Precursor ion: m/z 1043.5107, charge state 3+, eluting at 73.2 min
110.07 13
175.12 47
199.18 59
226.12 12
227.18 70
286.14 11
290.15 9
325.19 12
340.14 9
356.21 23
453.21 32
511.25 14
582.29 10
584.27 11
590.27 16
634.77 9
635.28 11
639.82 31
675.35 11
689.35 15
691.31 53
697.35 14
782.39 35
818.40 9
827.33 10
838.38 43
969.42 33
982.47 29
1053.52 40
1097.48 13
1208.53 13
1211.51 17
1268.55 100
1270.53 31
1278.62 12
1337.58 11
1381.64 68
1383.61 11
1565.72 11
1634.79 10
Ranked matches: {"LLEMNLMHAPQVADAILGNQMFTHYDR": "99%"}
Mods: none
Formula: C137H214N38O40S3
Calculated mass: 3127.5042 Da
Explained intensity: 89%
Bond coverage: 19 of 26
Protein match: Clathrin heavy chain 1 (CLTC, Q00610)
Position in protein: 584-610
Protein's organism: Homo sapiens
Assigned peaks: 110.07 [imm(H)]; 175.12 [y1]; 199.18 [a2]; 226.12 [int PQ]; 227.18 [b2]; 286.14 [int VAD]; 290.15 [y2]; 325.19 [int PQV]; 340.14 [int MHA]; 356.21 [b3]; 453.21 [y3]; 511.25 [int PQVAD]; 582.29 [int PQVADA]; 584.27 [b5-17]; 590.27 [y4]; 634.77 [y10^2]; 639.82 [b11^2]; 689.35 [b12^2]; 691.31 [y5]; 697.35 [b6-17]; 782.39 [b14^2]; 838.38 [y6]; 969.42 [y7]; 982.47 [b8]; 1053.52 [b9]; 1097.48 [y8]; 1211.51 [y9]; 1268.55 [y10]; 1278.62 [b11]; 1381.64 [y11]; 1565.72 [y13]; 1634.79 [b15]

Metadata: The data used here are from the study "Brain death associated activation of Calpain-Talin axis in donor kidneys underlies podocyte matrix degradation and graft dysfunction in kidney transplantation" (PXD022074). The origin of the sample is Homo sapiens. Experimental condition: run type: fraction series; material: kidney cortex biopsy, pooled; fraction: gel slice 05. Protein digestion was performed with trypsin. Instrument: Q Exactive HF.